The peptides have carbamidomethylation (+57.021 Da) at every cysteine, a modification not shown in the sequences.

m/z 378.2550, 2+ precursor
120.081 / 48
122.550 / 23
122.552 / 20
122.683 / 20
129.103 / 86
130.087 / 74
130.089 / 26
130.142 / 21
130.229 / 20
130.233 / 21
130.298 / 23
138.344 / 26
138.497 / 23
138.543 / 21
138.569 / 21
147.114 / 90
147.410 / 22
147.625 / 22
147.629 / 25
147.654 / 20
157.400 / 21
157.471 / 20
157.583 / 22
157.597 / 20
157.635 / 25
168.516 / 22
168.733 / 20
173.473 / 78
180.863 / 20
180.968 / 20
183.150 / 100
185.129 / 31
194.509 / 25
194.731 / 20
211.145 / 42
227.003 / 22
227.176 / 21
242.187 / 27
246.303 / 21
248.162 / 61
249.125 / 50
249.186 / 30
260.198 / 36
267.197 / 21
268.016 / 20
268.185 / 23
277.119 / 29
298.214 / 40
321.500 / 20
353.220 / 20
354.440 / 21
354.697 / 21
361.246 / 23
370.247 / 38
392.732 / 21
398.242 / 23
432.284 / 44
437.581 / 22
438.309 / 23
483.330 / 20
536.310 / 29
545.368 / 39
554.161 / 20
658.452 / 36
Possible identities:
1. PLIALTK [very strong, 99%]
Modified residues: none
Chemical formula: C36H66N8O9
Monoisotopic mass: 754.4953 Da
Precursor mass error: +0.2 ppm
Explained intensity: 32%
Bond coverage: 6 of 6
Taxon: Kuenenia stuttgartiensis
Neutral mass: 754.495 Da
Cleavage: one end was not made by the enzyme
Identified fragments: a2 = 183.150, y1 = 147.114, y1-H2O = 129.103, y1-NH3 = 130.087, y2 = 248.162, y4 = 432.284, b2 = 211.145, int(LIA) = 298.214, y5 = 545.368, y6 = 658.452, y3 = 361.246

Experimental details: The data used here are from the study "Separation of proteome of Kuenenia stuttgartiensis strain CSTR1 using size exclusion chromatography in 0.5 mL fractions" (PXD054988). The sample was prepared from Candidatus Kuenenia stuttgartensis. The sample: run type: fraction series; strain: CSTR1; material: cell extract; extract: size exclusion fraction F4 (0.5 mL); fraction: F4. Enzyme: trypsin. Instrument: Orbitrap Fusion; fragmentation: HCD.